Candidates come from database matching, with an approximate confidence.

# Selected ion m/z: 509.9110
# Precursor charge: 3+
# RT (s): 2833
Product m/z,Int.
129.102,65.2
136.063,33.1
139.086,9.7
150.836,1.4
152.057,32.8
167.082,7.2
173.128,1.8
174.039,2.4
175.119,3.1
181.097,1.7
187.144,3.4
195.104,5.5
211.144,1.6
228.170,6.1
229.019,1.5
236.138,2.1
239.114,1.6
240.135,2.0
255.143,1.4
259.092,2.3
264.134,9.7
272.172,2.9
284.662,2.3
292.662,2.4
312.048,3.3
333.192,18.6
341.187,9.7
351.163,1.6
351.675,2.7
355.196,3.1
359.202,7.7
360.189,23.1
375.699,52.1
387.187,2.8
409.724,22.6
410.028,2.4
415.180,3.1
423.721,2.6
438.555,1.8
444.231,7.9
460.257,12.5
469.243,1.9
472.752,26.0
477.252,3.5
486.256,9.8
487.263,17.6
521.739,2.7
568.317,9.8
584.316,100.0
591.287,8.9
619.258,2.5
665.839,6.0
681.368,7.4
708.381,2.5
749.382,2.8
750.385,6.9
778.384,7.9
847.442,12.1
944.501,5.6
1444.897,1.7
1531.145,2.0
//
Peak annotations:
  175.119 y1
  272.172 y2
  359.202 y3
  487.263 y4
  584.316 y5
  292.662 y5^2
  681.368 y6
  341.187 y6^2
  521.739 y9^2
  228.170 b2
  486.256 b4
  255.143 y2-NH3
  750.385 y7-H3PO4
  375.699 y7-H3PO4^2
  847.442 y8-H3PO4
  944.501 y9-H3PO4
  472.752 y9-H3PO4^2
  665.839 y12-H3PO4^2
  211.144 b2-NH3
  749.382 b7-H3PO4
  415.180 b7-H2O^2
  423.721 b8-H3PO4^2
  477.252 prec-H3PO4^3
  259.092 internal EE
  387.187 internal KEE
Candidate peptides:
* VKEEPPS(+79.97)PPQSPR - 0.99
Calculated monoisotopic mass: 1526.7130 Da | Mass error: -1.2 ppm | Explained intensity: 48% | Source protein: Heat shock factor protein 1 (HSF1, Q00613) | Location: 297-309 | Organism: Homo sapiens

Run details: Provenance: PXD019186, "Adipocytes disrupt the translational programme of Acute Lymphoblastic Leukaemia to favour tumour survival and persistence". Biological source: Homo sapiens. Sample details: strain: Nalm-6; material: leukaemia cells isolated from co-culture; health: acute lymphoblastic leukaemia; medium: RPMI 1640 with 10% FBS; extract: phosphopeptides (TiO2 enrichment). Proteolysis: trypsin. Instrument: Q Exactive.